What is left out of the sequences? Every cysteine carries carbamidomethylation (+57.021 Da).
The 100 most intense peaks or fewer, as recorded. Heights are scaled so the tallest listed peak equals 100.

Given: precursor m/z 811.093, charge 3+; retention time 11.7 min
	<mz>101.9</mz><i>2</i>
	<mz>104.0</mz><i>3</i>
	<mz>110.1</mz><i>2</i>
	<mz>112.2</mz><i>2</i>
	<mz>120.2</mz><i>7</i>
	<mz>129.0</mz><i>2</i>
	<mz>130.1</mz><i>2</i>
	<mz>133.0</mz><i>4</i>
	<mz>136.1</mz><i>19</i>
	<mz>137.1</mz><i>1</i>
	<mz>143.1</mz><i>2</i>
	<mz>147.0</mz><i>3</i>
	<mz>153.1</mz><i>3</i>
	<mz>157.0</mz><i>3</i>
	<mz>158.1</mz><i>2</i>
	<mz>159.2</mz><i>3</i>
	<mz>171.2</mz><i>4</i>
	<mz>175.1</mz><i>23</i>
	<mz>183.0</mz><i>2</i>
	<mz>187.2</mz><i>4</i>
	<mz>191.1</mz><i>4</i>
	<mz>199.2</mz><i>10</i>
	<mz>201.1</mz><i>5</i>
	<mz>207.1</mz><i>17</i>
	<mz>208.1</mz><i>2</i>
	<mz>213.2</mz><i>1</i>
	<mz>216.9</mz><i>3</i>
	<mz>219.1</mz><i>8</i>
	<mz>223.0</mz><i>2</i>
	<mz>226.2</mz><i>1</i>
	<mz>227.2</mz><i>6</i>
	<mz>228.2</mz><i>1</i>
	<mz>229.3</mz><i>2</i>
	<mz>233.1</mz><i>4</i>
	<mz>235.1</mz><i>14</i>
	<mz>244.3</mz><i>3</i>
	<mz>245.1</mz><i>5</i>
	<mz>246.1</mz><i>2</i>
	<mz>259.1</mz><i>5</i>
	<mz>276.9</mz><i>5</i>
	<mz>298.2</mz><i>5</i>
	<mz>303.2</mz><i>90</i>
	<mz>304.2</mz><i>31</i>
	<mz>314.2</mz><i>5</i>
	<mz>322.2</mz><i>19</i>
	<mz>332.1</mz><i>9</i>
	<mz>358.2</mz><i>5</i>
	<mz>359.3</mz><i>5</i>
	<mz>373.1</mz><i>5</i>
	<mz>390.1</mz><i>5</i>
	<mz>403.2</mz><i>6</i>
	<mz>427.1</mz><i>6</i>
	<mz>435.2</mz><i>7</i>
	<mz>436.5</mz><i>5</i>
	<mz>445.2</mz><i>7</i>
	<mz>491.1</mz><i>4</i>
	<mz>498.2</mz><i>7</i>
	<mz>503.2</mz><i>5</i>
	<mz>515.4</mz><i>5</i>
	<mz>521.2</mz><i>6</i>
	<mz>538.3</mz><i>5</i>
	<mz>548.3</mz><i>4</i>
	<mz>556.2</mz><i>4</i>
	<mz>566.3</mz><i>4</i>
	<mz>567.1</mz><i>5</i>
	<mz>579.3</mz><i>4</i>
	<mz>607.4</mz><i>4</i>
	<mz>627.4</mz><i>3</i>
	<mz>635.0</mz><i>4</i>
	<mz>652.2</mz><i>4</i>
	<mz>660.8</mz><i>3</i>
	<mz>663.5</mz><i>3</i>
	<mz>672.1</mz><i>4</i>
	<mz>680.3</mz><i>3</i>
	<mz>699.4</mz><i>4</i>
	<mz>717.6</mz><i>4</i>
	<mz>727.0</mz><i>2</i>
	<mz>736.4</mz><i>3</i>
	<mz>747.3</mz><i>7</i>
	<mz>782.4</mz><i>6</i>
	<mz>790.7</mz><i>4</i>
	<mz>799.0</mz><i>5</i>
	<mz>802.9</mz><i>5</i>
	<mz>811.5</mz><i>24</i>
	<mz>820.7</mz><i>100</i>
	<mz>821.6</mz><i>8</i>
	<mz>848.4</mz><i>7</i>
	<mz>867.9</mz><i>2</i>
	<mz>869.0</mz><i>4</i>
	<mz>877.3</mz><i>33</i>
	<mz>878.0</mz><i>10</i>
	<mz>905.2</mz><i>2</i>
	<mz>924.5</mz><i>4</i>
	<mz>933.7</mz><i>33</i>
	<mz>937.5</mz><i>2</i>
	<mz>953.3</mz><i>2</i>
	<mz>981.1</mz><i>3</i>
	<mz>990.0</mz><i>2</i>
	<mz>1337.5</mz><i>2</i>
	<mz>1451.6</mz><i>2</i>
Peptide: AYSMILLPAEEEATLGARPDKR [confident]
PTMs: none
Molecular formula: C106H175N29O34S
Matched intensity: 50%
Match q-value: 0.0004
Measured neutral mass: 2430.257 Da
Order taken from the database: A1-Y2, M4-I5, P8-A9, E12-R18, P19-D20
Assigned peaks:
- 175.1: y1 +R
- 303.2: y2 +K
- 515.4: y4 +PD
- 607.4: y11++
- 672.1: y12++ +E
- 736.4: y13++ +E
- 820.7: y15++ +PA
- 877.3: y16++ +L
- 933.7: y17++ +L
- 235.1: b2 +AY
- 322.2: b3 +S
- 566.3: b5 +MI
- 435.2: b4-H2O
- 548.3: b5-H2O
- 207.1: a2
- 104.0: Imm-M
- 136.1: Imm-Y

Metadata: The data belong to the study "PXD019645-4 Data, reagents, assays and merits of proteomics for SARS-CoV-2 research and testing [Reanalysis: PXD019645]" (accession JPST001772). Cell lysates digested, fractionated, analysed by LC-MS/MS on an Orbitrap Fusion Lumos. Proteolytic enzyme: trypsin. The mass spectrometer used for acquisition was Orbitrap Fusion Lumos. Expect fragment mass errors of up to 0.5 m/z.